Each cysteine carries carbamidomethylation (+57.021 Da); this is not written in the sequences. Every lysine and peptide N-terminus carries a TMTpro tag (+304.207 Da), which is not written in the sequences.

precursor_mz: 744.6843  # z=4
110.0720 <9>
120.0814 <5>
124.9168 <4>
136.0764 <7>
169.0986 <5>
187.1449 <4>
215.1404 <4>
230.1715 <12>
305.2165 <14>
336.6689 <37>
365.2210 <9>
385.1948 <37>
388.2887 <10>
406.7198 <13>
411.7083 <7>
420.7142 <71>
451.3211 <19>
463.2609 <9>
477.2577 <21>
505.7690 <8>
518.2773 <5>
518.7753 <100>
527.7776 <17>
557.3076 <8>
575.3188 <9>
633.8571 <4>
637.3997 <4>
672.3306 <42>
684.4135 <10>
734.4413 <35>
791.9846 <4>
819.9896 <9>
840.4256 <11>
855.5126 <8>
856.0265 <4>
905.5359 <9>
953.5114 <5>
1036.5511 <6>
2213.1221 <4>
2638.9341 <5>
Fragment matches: 451.32 [y1], 734.44 [y4], 684.41 [y7++], 819.99 [y10++], 855.51 [y11++], 557.31 [b2], 672.33 [b3], 336.67 [b3++], 385.19 [b4++], 840.43 [b5], 420.71 [b5++], 953.51 [b6], 477.26 [b6++], 527.78 [b7++], 633.86 [b9++], 411.71 [b5-H2O++], 1036.55 [b7-H2O], 518.78 [b7-H2O++], 575.32 [b8-H2O++], 169.10 [int PA], 187.14 [int LT-CO], 215.14 [int LT], 110.07 [imm H], 305.22 [intact tag]
Top hit: HDDPALTLVAGLTSNKPADK (firm, 99%)
Formula: C113[13C]21H222N28[15N]6O40 | Theoretical neutral mass: 2974.6909 Da | Error: +5.8 ppm | Explained intensity: 81% | Cleavages seen: 11 of 19 | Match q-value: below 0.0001 | From protein: Pyridoxal-dependent decarboxylase domain-containing protein 1 (Pdxdc1, Q99K01) | Species: Mus musculus | Neutral mass: 2974.708 Da | Stretches of unproven order: H1-D2, L8-V9, G11-T13, S14-K16, P17-D19

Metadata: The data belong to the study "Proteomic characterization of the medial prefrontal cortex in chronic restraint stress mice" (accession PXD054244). Species of origin: Mus musculus. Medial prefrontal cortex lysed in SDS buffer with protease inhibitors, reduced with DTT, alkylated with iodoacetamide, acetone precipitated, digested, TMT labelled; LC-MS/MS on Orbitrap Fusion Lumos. Sample conditions: material: medial prefrontal cortex. The protease used was trypsin. Source instrument: Orbitrap Fusion Lumos.